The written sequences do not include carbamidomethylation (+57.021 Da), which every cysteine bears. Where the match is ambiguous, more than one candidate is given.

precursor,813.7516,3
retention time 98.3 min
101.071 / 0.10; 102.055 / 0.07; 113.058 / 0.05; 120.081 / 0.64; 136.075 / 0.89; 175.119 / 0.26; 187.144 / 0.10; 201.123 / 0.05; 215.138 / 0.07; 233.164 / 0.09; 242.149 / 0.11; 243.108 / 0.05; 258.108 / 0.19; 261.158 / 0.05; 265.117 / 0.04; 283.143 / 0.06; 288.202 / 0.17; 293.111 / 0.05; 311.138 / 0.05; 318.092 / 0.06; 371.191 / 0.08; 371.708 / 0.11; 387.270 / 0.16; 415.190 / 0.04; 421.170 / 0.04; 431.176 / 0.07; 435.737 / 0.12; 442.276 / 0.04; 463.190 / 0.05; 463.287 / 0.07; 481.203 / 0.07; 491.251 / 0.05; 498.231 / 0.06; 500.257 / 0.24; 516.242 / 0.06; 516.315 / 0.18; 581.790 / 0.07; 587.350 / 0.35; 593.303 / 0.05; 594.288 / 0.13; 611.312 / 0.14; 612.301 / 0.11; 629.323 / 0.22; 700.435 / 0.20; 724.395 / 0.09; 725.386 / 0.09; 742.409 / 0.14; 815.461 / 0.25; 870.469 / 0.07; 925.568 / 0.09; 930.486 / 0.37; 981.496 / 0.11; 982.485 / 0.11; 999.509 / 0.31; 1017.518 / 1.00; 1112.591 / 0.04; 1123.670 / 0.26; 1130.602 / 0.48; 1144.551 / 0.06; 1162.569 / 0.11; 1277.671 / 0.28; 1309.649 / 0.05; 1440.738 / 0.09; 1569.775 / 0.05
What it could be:
* QNATTIIQEYFLSDDIAEVIR (high)
Share of listed intensity explained: 88%
Bonds covered: 18 of 20
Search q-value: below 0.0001
Source protein: MI domain-containing protein (AXG93_4343s1630, A0A176VVE9)
Position in protein: 423-443
Observed mass: 2438.233 Da
Fragment annotation:
101.071 / 0.10 (a1); 102.055 / 0.07 (Imm-E); 113.058 / 0.05 (none); 120.081 / 0.64 (Imm-F); 136.075 / 0.89 (Imm-Y); 175.119 / 0.26 (y1); 187.144 / 0.10 (int. TI-28); 201.123 / 0.05 (int. LS); 215.138 / 0.07 (int. TI); 233.164 / 0.09 (int. FL-28); 242.149 / 0.11 (int. IQ); 243.108 / 0.05 (b2); 258.108 / 0.19 (int. QE); 261.158 / 0.05 (int. FL); 265.117 / 0.04 (int. EY-28); 283.143 / 0.06 (int. YF-28); 288.202 / 0.17 (y2); 293.111 / 0.05 (int. EY); 311.138 / 0.05 (int. YF); 318.092 / 0.06 (int. SDD); 371.191 / 0.08 (int. IQE); 371.708 / 0.11 (none); 387.270 / 0.16 (y3); 415.190 / 0.04 (b4); 421.170 / 0.04 (int. QEY); 431.176 / 0.07 (int. LSDD); 435.737 / 0.12 (none); 442.276 / 0.04 (none); 463.190 / 0.05 (none); 463.287 / 0.07 (none); 481.203 / 0.07 (none); 491.251 / 0.05 (none); 498.231 / 0.06 (b5-18); 500.257 / 0.24 (y9-18^2); 516.242 / 0.06 (b5); 516.315 / 0.18 (y4); 581.790 / 0.07 (none); 587.350 / 0.35 (y5); 593.303 / 0.05 (none); 594.288 / 0.13 (none); 611.312 / 0.14 (b6-18); 612.301 / 0.11 (b6-17); 629.323 / 0.22 (b6); 700.435 / 0.20 (y6); 724.395 / 0.09 (b7-18); 725.386 / 0.09 (b7-17); 742.409 / 0.14 (b7); 815.461 / 0.25 (y7); 870.469 / 0.07 (b8); 925.568 / 0.09 (none); 930.486 / 0.37 (y8); 981.496 / 0.11 (b9-18); 982.485 / 0.11 (b9-17); 999.509 / 0.31 (b9); 1017.518 / 1.00 (y9); 1112.591 / 0.04 (y10-18); 1123.670 / 0.26 (none); 1130.602 / 0.48 (y10); 1144.551 / 0.06 (b10-18); 1162.569 / 0.11 (b10); 1277.671 / 0.28 (y11); 1309.649 / 0.05 (b11); 1440.738 / 0.09 (y12); 1569.775 / 0.05 (y13)

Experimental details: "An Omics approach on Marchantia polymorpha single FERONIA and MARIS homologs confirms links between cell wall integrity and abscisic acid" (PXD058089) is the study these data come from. Material from Marchantia polymorpha was analysed. The sample: run type: fraction series; material: thallus with rhizoids; pooled conditions: Tak-1, Tak-2, Mpfer-1, Mpmri-1; extract: strong cation exchange fractionation; fraction: SCX fraction 8. The digesting enzyme was trypsin. Spectra were acquired by HCD fragmentation; the instrument was Q Exactive Plus.